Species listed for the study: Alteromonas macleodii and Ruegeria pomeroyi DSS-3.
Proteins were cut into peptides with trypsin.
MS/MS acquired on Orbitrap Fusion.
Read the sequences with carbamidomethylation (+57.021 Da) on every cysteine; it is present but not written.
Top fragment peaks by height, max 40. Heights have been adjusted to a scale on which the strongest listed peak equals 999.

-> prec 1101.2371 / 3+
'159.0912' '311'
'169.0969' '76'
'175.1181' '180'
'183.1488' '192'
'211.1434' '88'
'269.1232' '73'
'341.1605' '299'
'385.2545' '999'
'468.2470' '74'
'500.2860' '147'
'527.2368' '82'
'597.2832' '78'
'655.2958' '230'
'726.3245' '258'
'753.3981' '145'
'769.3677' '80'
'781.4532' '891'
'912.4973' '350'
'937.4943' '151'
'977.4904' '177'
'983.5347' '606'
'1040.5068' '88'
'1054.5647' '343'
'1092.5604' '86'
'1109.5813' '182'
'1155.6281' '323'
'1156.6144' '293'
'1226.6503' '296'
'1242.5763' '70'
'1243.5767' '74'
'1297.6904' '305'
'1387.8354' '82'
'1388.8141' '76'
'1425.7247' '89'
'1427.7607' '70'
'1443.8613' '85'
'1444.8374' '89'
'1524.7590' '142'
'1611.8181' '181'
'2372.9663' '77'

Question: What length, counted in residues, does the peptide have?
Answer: It has 31 residues.

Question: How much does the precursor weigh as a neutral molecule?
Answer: Evaluating 3 × (m/z − 1.00728) gives 3300.689 Da.

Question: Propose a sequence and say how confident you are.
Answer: ATPLEQELNLIGAPGWWQAATAAMPAIDPIR
P(correct): 0.99
Runners-up: none

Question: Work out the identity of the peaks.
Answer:
y1 +R 175.1181
y3 +PI 385.2545
y4 +D 500.2860
y7 +PAI 781.4532
y8 +M 912.4973
y9 +A 983.5347
y10 +A 1054.5647
y11 +T 1155.6281
y12 +A 1226.6503
y13 +A 1297.6904
y15 +WQ 1611.8181
y20 2+ 1040.5068
b7 769.3677
b10 +LNL 1109.5813
b10-NH3 1092.5604
internal-AP 169.0969
internal-PL-CO 183.1488
internal-PL 211.1434
internal-PGW 341.1605
internal-PGWW 527.2368
internal-PLEQE 597.2832
internal-PGWWQ 655.2958
imm W 159.0912

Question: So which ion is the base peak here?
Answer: m/z 385.2545 is labelled y3, which refers to the last 3 residues (PIR), charge 1+.

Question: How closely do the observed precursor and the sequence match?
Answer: Taking 1101.2394 as the calculated m/z, the error equals -2.1 ppm.

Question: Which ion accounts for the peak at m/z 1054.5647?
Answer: At m/z 1054.5647: y10, corresponding to the last 10 residues (AAMPAIDPIR), charge 1+.

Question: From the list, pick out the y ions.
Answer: y1, y3, y4, y7, y8, y9, y10, y11, y12, y13, y15 and y20.